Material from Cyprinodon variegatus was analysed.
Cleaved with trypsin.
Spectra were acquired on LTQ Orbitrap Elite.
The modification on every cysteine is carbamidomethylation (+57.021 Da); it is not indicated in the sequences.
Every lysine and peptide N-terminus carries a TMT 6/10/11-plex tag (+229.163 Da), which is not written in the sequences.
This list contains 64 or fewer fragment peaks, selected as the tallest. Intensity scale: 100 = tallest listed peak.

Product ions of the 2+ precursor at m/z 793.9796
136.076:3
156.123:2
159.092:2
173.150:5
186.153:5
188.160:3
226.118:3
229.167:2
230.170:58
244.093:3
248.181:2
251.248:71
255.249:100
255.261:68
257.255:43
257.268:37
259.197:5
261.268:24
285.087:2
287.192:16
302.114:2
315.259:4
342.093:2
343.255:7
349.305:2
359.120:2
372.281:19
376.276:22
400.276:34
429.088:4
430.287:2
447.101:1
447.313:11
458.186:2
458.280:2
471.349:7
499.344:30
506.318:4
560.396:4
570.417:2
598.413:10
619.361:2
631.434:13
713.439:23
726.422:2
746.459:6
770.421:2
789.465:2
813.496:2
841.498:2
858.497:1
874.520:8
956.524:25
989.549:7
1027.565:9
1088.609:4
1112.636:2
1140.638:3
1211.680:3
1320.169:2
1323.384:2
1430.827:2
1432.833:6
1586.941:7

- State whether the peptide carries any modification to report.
  None to report.

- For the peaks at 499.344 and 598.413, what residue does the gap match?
  Observed difference: 99.069. Matching residue: valine (V). Residue mass: 99.068.

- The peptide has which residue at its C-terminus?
  K, lysine.

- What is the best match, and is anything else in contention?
  GLVVDQDALAK
Confidence: 0.99

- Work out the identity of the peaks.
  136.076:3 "?"
156.123:2 "?"
159.092:2 "?"
173.150:5 "?"
186.153:5 "?"
188.160:3 "?"
226.118:3 "?"
229.167:2 "?"
230.170:58 "whole tag"
244.093:3 "?"
248.181:2 "?"
251.248:71 "?"
255.249:100 "?"
255.261:68 "?"
257.255:43 "?"
257.268:37 "?"
259.197:5 "a1"
261.268:24 "?"
285.087:2 "?"
287.192:16 "b1"
302.114:2 "?"
315.259:4 "?"
342.093:2 "?"
343.255:7 "?"
349.305:2 "?"
359.120:2 "internal DQD"
372.281:19 "a2"
376.276:22 "y1"
400.276:34 "b2"
429.088:4 "?"
430.287:2 "y2-NH3"
447.101:1 "?"
447.313:11 "y2"
458.186:2 "internal VDQD"
458.280:2 "?"
471.349:7 "a3"
499.344:30 "b3"
506.318:4 "?"
560.396:4 "y3"
570.417:2 "a4"
598.413:10 "b4"
619.361:2 "?"
631.434:13 "y4"
713.439:23 "b5"
726.422:2 "?"
746.459:6 "y5"
770.421:2 "?"
789.465:2 "?"
813.496:2 "?"
841.498:2 "b6"
858.497:1 "?"
874.520:8 "y6"
956.524:25 "b7"
989.549:7 "y7"
1027.565:9 "b8"
1088.609:4 "y8"
1112.636:2 "?"
1140.638:3 "b9"
1211.680:3 "b10"
1320.169:2 "?"
1323.384:2 "?"
1430.827:2 "?"
1432.833:6 "?"
1586.941:7 "precursor"

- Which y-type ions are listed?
  y1, y2, y3, y4, y5, y6, y7 and y8.

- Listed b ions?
  b1, b2, b3, b4, b5, b6, b7, b8, b9 and b10.

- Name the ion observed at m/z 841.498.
  m/z 841.498 corresponds to b6, i.e. the first 6 residues (GLVVDQ), charge 1+.